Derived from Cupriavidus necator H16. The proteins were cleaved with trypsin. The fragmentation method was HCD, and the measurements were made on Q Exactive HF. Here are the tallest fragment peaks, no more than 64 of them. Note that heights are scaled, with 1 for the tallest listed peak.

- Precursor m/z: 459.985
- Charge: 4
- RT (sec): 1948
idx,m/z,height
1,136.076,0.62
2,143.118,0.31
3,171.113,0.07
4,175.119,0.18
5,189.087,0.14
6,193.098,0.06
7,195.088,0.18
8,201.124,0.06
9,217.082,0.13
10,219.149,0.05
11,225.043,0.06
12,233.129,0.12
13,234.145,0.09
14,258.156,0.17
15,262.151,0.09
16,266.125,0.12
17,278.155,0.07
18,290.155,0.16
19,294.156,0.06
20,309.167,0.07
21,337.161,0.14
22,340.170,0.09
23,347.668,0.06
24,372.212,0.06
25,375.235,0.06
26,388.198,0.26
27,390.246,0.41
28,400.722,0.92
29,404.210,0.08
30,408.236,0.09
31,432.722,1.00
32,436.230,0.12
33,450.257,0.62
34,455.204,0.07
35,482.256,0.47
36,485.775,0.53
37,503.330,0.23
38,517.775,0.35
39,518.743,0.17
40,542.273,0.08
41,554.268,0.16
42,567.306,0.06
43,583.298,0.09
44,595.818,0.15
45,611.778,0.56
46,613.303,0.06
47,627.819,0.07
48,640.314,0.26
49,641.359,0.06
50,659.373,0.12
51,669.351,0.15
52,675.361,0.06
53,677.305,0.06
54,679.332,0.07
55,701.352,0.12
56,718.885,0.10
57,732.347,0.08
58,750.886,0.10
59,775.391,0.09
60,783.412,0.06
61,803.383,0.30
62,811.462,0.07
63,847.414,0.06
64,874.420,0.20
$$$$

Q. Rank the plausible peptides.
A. AAGHVFGYAVGLDM[Oxidation]TRR
Posterior probability: 0.99
Alternatives: none in contention

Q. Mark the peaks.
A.
mz,ion
175.119,y1
290.155,y4^2
347.668,y5^2
404.210,y6^2
432.722,y7^2
482.256,y8^2
517.775,y9^2
627.819,y11^2
701.352,y12^2
750.886,y13^2
337.161,b4
436.230,b5
583.298,b6
640.314,b7
803.383,b8
874.420,b9
258.156,y4-CH4SO^2
677.305,y5-NH3
372.212,y6-CH4SO^2
847.414,y7-NH3
400.722,y7-CH4SO^2
450.257,y8-CH4SO^2
485.775,y9-CH4SO^2
595.818,y11-CH4SO^2
669.351,y12-CH4SO^2
718.885,y13-CH4SO^2
309.167,a4
408.236,a5
775.391,a8
266.125,int(AGH)
294.156,int(GHV)
136.076,imm Y
Looks chimeric with: HYQLHLEDADLISRK (4+), giving y3 390.246, y4 503.330, b4 542.273, b5 679.332